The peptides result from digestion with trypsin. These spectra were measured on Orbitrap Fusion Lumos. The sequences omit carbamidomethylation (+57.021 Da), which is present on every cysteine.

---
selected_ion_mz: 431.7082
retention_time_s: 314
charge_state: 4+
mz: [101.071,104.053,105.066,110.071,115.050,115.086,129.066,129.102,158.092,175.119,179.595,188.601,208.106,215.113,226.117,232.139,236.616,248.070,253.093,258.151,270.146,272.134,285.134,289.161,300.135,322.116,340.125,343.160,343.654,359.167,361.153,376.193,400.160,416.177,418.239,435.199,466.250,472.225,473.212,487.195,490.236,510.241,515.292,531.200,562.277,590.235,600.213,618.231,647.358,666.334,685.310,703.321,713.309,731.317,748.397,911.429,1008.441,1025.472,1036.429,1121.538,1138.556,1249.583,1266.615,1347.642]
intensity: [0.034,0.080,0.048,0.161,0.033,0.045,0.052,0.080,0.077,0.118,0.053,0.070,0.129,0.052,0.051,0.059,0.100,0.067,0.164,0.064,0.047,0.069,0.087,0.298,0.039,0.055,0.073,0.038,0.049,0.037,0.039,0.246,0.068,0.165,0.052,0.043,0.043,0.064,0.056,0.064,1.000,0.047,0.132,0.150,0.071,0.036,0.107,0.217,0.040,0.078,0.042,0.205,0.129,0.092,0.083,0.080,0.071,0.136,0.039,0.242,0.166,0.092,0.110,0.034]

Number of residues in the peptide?
Length: 14 residues.

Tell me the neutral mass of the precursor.
Subtract 1.00728 from the m/z and multiply the result by 4: 1722.804 Da.

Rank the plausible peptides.
1. SCLPQLNCERPHGR: 0.99

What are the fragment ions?
175.119 = y1 | 232.139 = y2 | 466.250 = y4 | 911.429 = y7 | 1025.472 = y8 | 1138.556 = y9 | 1266.615 = y10 | 248.070 = b2 | 361.153 = b3 | 158.092 = y1-NH3 | 215.113 = y2-NH3 | 1008.441 = y8-NH3 | 1121.538 = y9-NH3 | 1249.583 = y10-NH3 | 101.071 = Q immonium | 110.071 = H immonium
Probably co-isolated: MFHDSLAGGSGGR (3+), giving 289.161 = y3 | 376.193 = y4 | 416.177 = b3 | 490.236 = y6 | 531.200 = b4 | 618.231 = b5 | 731.317 = b6